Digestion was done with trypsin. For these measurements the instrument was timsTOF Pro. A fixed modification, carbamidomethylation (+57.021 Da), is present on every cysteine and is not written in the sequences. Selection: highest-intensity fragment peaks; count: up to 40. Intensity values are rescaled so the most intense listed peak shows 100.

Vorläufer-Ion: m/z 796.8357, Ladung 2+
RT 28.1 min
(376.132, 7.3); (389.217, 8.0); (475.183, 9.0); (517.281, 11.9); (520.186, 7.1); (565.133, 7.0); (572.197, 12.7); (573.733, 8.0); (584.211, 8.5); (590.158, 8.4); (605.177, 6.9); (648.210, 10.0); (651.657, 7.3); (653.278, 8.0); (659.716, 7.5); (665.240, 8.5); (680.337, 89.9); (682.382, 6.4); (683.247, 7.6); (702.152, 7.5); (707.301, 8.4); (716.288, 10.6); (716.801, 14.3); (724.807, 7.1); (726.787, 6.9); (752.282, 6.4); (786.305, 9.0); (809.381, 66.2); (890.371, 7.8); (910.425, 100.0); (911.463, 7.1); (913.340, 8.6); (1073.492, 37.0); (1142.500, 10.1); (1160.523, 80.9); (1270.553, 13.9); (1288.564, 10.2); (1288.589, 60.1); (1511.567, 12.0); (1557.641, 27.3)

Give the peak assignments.
389.217 -> y3, 517.281 -> y4, 680.337 -> y5, 809.381 -> y6, 910.425 -> y7, 1073.492 -> y8, 1160.523 -> y9, 1288.589 -> y10, 724.807 -> y11(2+), 520.186 -> b5, 683.247 -> b6, 913.340 -> b8, 1142.500 -> y9-H2O, 1270.553 -> y10-H2O, 716.288 -> y11-NH3(2+), 665.240 -> b6-H2O, 376.132 -> SCQ internal

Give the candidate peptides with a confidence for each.
GSCQSYTEYQVDR
Chance of being right: 99%